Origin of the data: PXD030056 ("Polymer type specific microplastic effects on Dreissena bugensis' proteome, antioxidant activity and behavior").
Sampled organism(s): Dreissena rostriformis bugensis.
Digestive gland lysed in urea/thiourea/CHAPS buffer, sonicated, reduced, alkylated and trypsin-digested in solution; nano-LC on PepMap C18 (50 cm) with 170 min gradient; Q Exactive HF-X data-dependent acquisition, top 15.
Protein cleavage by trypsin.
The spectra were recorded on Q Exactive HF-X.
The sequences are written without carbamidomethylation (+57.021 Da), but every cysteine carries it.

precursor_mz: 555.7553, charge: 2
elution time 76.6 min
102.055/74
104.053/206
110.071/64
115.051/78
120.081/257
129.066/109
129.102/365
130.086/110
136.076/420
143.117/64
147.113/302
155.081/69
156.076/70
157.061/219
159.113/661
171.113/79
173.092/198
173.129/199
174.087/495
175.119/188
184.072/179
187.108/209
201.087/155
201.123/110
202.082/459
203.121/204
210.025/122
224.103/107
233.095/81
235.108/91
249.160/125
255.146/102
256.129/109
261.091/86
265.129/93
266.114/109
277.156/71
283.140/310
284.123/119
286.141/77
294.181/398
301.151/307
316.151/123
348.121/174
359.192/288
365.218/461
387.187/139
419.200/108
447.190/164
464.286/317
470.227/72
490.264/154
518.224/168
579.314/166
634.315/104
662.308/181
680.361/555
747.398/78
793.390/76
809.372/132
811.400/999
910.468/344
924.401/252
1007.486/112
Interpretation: SVDFGDISDR
Chance of being right: 99%
Mods: none | Elemental formula: C46H71N13O19 | Calculated mass: 1109.4989 Da | Bonds covered: 5 of 9 | Order not shown by the fragments: S1-V2, G5-D6, I7-D9
Fragment ions:
120.08,Imm-F
159.11,a2
175.12,y1
187.11,b2
284.12,b3-H2O
490.26,y4
662.31,y6
809.37,y7
924.40,y8
Looks chimeric with: NSVMTDVAFK (2+, m/z 556.28): y1 147.11, b2 202.08, y2 294.18, b3 301.15, y3 365.22, y4 464.29, y5 579.31, y6 680.36, y7 811.40, y8 910.47